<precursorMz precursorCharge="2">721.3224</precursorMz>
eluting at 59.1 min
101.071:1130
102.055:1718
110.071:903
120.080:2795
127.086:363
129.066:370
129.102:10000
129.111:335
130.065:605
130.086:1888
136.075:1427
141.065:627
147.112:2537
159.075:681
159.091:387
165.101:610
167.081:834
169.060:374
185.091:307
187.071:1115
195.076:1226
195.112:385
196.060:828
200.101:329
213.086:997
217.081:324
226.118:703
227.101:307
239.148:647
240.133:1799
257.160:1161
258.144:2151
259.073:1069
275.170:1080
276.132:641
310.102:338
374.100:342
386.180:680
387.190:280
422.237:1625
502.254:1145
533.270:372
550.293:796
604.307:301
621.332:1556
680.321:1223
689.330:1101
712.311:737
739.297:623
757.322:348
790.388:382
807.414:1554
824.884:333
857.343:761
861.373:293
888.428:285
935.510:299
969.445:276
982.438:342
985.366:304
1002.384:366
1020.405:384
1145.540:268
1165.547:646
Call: EM(ox)DDKWAQFQK (99%)
Mods: oxidation on M2 | Chemical formula: C63H92N16O21S | Explained intensity: 61% | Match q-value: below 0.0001 | Source protein: SEPT7 (MEDL_45425, A0A8S3TVI5) | Position in protein: 585-595
Matched peaks: 101.071 (imm(Q)), 102.055 (a1+), 120.080 (imm(F)), 129.102 (y1-H2O+), 130.086 (y1-NH3+), 147.112 (y1+), 159.091 (imm(W)), 213.086 (b2-CH4SO+), 257.160 (y2-H2O+), 258.144 (y2-NH3+), 259.073 (b2-H2O+), 275.170 (y2+), 374.100 (b3-H2O+), 386.180 (internal WAQ), 422.237 (y3+), 533.270 (y4-NH3+), 550.293 (y4+), 604.307 (y5-NH3+), 621.332 (y5+), 712.311 (p-H2O++), 790.388 (y6-NH3+), 807.414 (y6+), 935.510 (y7+), 1002.384 (b8-H2O+), 1020.405 (b8+), 1165.547 (y9+)

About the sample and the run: organism=Mytilus edulis. Experimental condition: material: digestive gland mitochondria; extract: phosphoprotein enrichment; treatment: hypoxia-reoxygenation (10 min anoxia, 15 min reoxygenation). Digestion of the proteins employed trypsin. MS instrument: Q Exactive.